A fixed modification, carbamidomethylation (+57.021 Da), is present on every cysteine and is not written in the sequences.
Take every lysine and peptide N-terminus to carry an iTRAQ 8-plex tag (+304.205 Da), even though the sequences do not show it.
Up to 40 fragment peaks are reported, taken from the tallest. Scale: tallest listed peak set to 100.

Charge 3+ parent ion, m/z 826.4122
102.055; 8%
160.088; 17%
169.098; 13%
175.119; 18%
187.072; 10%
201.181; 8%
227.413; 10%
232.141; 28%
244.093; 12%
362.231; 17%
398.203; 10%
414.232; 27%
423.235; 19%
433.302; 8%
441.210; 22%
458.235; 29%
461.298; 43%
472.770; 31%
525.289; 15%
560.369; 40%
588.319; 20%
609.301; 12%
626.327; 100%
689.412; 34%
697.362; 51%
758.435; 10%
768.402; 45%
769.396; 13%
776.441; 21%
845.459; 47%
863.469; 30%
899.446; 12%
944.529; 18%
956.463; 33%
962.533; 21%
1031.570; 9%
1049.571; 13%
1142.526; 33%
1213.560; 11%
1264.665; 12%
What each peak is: 626.33 (y6), 697.36 (y7), 845.46 (b6-H2O), 768.40 (y8), 461.30 (b2), 560.37 (b3), 689.41 (b4), 956.46 (y10), 1142.53 (y12), 863.47 (b6), 458.24 (y4), 232.14 (y2), 441.21 (y4-NH3), 776.44 (b5), 962.53 (b7), 175.12 (y1), 944.53 (b7-H2O), 362.23 (b1), 1049.57 (b8), 169.10 (internal AP), 899.45 (y9), 609.30 (y6-NH3), 1264.67 (b11), 244.09 (internal GEG), 1213.56 (y13), 758.44 (b5-H2O), 187.07 (internal GE), 1031.57 (b8-H2O), 433.30 (a2), 102.06 (E immonium)
Assignment: GVVESSVSSGAAGEGMAAPAPEGR (confident)
Calculated mass: 2476.2171 Da
Share of listed intensity explained: 82%
Bonds covered: 18 of 23
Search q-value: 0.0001
Neutral mass: 2476.215 Da
Stretches of unproven order: S9-A11, G13-E14, P19-A20, P21-E22

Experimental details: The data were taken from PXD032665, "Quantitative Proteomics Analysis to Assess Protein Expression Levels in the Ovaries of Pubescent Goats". The sample under study is from Capra hircus. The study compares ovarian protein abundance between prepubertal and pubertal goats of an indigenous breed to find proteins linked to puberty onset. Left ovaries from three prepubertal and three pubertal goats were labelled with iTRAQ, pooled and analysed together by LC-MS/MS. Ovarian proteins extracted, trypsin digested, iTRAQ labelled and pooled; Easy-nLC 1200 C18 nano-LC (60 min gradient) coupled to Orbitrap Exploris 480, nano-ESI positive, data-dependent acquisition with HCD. Sample details: strain: Anhui white goat; material: ovary; itraq mix: prepubertal and pubertal ovaries. The enzyme used for digestion was trypsin.